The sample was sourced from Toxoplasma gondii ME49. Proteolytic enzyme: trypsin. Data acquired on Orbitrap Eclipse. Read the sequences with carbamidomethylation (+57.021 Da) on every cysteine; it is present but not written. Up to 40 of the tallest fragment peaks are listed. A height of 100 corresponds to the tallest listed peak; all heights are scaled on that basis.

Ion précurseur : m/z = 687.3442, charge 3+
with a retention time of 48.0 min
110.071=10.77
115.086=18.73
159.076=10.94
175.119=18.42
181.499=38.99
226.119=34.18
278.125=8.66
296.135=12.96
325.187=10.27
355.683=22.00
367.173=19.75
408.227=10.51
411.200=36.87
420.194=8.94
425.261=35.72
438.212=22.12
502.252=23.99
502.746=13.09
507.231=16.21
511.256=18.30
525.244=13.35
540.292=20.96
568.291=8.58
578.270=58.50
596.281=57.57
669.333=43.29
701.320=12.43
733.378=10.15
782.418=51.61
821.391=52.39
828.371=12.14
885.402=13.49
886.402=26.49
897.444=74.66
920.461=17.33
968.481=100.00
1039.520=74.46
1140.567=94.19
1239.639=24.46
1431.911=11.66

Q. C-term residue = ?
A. Arginine (R)

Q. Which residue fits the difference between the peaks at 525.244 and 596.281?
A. The residue matching the gap of 71.037 is alanine (A), residue mass 71.037.

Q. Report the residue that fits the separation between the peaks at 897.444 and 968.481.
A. The gap amounts to 71.037; the matching residue is alanine (A) at residue mass 71.037.

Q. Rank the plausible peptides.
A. ASHAASAPQVTAADIEDLHR - confident

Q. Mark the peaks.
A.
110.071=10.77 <H immonium>
115.086=18.73 <unassigned>
159.076=10.94 <b2+>
175.119=18.42 <y1+>
181.499=38.99 <unassigned>
226.119=34.18 <internal PQ>
278.125=8.66 <b3-H2O+>
296.135=12.96 <b3+>
325.187=10.27 <internal PQV>
355.683=22.00 <unassigned>
367.173=19.75 <b4+>
408.227=10.51 <unassigned>
411.200=36.87 <b9++>
420.194=8.94 <unassigned>
425.261=35.72 <y3+>
438.212=22.12 <b5+>
502.252=23.99 <b11-H2O++>
502.746=13.09 <b11-NH3++>
507.231=16.21 <b6-H2O+>
511.256=18.30 <b11++>
525.244=13.35 <b6+>
540.292=20.96 <y4+>
568.291=8.58 <unassigned>
578.270=58.50 <b7-H2O+>
596.281=57.57 <b7+>
669.333=43.29 <y5+>
701.320=12.43 <unassigned>
733.378=10.15 <unassigned>
782.418=51.61 <y6+>
821.391=52.39 <b9+>
828.371=12.14 <unassigned>
885.402=13.49 <unassigned>
886.402=26.49 <unassigned>
897.444=74.66 <y7+>
920.461=17.33 <b10+>
968.481=100.00 <y8+>
1039.520=74.46 <y9+>
1140.567=94.19 <y10+>
1239.639=24.46 <y11+>
1431.911=11.66 <unassigned>

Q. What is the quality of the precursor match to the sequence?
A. Taking 687.3434 as the calculated m/z, the error equals +1.2 ppm.